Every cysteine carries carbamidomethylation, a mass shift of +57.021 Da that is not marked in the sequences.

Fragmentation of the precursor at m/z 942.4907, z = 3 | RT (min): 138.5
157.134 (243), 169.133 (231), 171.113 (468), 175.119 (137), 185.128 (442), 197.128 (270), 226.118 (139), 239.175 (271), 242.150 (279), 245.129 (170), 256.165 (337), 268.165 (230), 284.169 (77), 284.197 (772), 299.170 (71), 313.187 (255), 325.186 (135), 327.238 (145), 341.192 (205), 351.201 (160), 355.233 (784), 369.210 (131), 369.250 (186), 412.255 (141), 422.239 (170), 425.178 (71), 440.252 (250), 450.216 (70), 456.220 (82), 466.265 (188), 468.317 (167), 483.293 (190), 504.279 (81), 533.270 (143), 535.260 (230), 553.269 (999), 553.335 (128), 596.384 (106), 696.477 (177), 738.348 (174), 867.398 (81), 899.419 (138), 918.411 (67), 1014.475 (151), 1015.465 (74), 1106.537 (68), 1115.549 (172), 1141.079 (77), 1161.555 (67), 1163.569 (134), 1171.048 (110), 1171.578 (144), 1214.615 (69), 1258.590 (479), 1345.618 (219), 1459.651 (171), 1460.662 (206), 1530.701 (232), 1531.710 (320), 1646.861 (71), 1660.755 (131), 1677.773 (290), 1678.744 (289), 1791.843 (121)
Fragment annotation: [(553.269, "y5"), (355.233, "b4"), (284.197, "b3"), (1258.590, "y11"), (171.113, "b2"), (185.128, "internal AI"), (256.165, "internal AIA"), (1531.710, "y14 iso1"), (1677.773, "y15"), (242.150, "internal LQ"), (197.128, "internal PV"), (313.187, "internal ALQ"), (440.252, "internal PVATA"), (157.134, "internal AI-CO"), (1530.701, "y14"), (169.133, "internal PV-CO"), (268.165, "internal PVA"), (1345.618, "y12"), (1460.662, "y13 iso1"), (341.192, "y3"), (369.250, "internal AIAL"), (738.348, "y7"), (1115.549, "y21++"), (1459.651, "y13"), (245.129, "internal PF"), (468.317, "b5"), (1014.475, "y9"), (327.238, "a4"), (226.118, "internal QP"), (325.186, "internal QPV"), (369.210, "internal PVAT"), (1660.755, "y15-NH3"), (553.335, "internal PVATAL"), (1171.048, "y22-NH3++"), (596.384, "b6"), (456.220, "y4"), (867.398, "y8"), (284.169, "y2"), (1106.537, "y21-H2O++"), (1161.555, "y10")]
Proposed peptides: {"VAIALQPVATALFANSPFFEGQPN[Deamidated]GHK": "99%"}
PTMs: deamidation on N24
Formula: C131H197N33O37
Calculated monoisotopic mass: 2824.4548 Da
Precursor mass error: -1.6 ppm
Intensity explained: 75%
Bond coverage: 18 of 26
Species: Ruegeria pomeroyi
Precursor neutral mass: 2824.450 Da

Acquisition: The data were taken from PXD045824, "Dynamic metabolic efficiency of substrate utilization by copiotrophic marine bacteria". The study's record names Alteromonas macleodii and Ruegeria pomeroyi DSS-3. Conditions of this sample: strain: DSS-3; material: cells; medium: acetate. Protein digestion was performed with trypsin. Instrument: Orbitrap Fusion.